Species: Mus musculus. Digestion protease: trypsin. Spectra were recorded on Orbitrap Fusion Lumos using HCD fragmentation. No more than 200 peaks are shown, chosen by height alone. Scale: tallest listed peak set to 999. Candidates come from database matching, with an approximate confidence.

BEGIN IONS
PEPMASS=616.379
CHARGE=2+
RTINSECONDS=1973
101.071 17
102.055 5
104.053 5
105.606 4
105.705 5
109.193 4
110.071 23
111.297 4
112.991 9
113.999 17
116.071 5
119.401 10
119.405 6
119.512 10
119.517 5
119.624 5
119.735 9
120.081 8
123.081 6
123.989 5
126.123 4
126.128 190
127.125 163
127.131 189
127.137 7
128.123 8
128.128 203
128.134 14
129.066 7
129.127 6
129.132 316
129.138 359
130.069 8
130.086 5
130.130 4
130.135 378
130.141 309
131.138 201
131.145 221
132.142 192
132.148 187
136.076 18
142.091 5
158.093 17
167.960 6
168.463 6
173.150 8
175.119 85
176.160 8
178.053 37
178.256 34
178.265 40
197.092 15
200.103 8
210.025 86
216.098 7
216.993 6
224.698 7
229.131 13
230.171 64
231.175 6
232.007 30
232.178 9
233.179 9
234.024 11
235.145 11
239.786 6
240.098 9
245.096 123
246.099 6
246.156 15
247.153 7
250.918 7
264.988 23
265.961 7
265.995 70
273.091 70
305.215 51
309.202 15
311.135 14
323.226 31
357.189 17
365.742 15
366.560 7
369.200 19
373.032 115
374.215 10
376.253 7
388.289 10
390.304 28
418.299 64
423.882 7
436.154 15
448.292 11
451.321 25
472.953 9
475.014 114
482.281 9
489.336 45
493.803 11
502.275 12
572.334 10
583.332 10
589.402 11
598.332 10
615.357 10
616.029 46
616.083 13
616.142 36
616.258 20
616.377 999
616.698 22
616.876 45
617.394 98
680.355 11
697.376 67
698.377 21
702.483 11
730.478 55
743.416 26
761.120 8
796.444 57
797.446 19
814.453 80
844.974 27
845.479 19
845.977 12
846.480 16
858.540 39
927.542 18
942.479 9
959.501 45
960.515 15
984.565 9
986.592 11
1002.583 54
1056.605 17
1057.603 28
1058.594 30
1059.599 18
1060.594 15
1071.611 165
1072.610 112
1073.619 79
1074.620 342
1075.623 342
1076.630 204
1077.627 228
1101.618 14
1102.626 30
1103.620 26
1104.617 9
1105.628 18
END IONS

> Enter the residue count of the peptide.
The peptide is 8 residues long.

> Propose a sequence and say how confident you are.
#1 [TMTpro]-LAQIQQAR [secure, 99%]

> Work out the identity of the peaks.
175.119	y1
246.156	y2
374.215	y3
502.275	y4
743.416	y6
814.453	y7
418.299	b1
489.336	b2
730.478	b4
858.540	b5
986.592	b6
158.093	y1-NH3
229.131	y2-NH3
357.189	y3-NH3
598.332	y5-NH3
390.304	a1
589.402	a3
702.483	a4
616.377	precursor²⁺
101.071	Q immonium
305.215	whole tag
126.123	reporter ion
126.128	reporter ion
127.125	reporter ion
127.131	reporter ion
127.137	reporter ion
128.123	reporter ion
128.128	reporter ion
128.134	reporter ion
129.127	reporter ion
129.132	reporter ion
129.138	reporter ion
130.130	reporter ion
130.135	reporter ion
130.141	reporter ion
131.138	reporter ion
131.145	reporter ion
132.142	reporter ion
132.148	reporter ion
616.876	precursor²⁺+i

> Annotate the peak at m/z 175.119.
The peak at m/z 175.119 is y1: the last residue (R), charge 1+.

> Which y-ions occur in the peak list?
y1, y2, y3, y4, y6 and y7.